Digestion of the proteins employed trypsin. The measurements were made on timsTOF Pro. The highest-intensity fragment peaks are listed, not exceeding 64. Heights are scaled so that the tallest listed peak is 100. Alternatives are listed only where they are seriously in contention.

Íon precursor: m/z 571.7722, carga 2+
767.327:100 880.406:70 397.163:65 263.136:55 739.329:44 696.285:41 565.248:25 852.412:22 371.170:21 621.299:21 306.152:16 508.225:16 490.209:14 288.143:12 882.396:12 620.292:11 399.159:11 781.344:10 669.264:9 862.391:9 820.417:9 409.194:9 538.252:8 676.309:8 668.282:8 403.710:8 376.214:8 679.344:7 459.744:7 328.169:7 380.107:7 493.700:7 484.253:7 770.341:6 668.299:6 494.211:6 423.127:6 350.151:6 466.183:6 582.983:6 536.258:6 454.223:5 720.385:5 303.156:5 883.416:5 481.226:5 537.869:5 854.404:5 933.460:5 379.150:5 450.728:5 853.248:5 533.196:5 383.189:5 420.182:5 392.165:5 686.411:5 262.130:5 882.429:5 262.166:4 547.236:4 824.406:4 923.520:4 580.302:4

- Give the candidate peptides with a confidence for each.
  VC(cam)HPAMALPF (prob. 99%)

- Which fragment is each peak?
  y2 263.14 | internal HPA 306.15 | internal PAMA 371.17 | y3 376.21 | b3-H2O 379.15 | b3 397.16 | internal C(cam)HPA 466.18 | internal PAMAL 484.25 | b4 494.21 | b5-H2O 547.24 | b5 565.25 | b6 696.29 | a7 739.33 | b7 767.33 | a8 852.41 | b8-H2O 862.39 | b8 880.41

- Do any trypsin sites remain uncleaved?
  None present.

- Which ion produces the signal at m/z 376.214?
  m/z 376.214 represents y3, namely the last 3 residues (LPF), charge 1+.

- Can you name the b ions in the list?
  b3, b4, b5, b6, b7 and b8.